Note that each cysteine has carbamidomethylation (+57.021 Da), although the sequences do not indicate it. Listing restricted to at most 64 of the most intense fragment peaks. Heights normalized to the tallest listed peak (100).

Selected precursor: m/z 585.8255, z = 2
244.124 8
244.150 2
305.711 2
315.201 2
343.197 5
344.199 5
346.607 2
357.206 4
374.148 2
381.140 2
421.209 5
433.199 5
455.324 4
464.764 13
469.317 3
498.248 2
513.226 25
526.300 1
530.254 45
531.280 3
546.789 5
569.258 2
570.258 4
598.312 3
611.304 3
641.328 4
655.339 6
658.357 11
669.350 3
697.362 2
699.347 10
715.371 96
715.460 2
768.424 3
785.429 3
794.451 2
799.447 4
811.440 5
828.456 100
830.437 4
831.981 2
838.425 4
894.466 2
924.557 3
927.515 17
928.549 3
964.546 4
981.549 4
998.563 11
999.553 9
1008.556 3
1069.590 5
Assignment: TAAVLGKPEER (0.99)
Modifications: none
Calculated monoisotopic mass: 1169.6404 Da
Measured neutral mass: 1169.636 Da
Residues the ladder does not order: E9-R11
Fragment ions:
244.124 8 b(3)
244.150 2 ?
305.711 2 ?
315.201 2 a(4)
343.197 5 b(4)
344.199 5 ?
346.607 2 ?
357.206 4 ?
374.148 2 ?
381.140 2 ?
421.209 5 ?
433.199 5 y(3)
455.324 4 ?
464.764 13 ?
469.317 3 ?
498.248 2 ?
513.226 25 y(4)-NH3
526.300 1 y(10)-H2O^2+
530.254 45 y(4)
531.280 3 ?
546.789 5 ?
569.258 2 ?
570.258 4 ?
598.312 3 ?
611.304 3 ?
641.328 4 y(5)-NH3
655.339 6 ?
658.357 11 y(5)
669.350 3 ?
697.362 2 y(6)-H2O
699.347 10 ?
715.371 96 y(6)
715.460 2 ?
768.424 3 ?
785.429 3 ?
794.451 2 ?
799.447 4 ?
811.440 5 y(7)-NH3
828.456 100 y(7)
830.437 4 ?
831.981 2 ?
838.425 4 ?
894.466 2 ?
924.557 3 ?
927.515 17 y(8)
928.549 3 ?
964.546 4 ?
981.549 4 y(9)-NH3
998.563 11 y(9)
999.553 9 ?
1008.556 3 ?
1069.590 5 y(10)

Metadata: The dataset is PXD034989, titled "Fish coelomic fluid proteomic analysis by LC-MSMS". Peptides were generated by digestion with trypsin. Spectrometer: timsTOF Pro.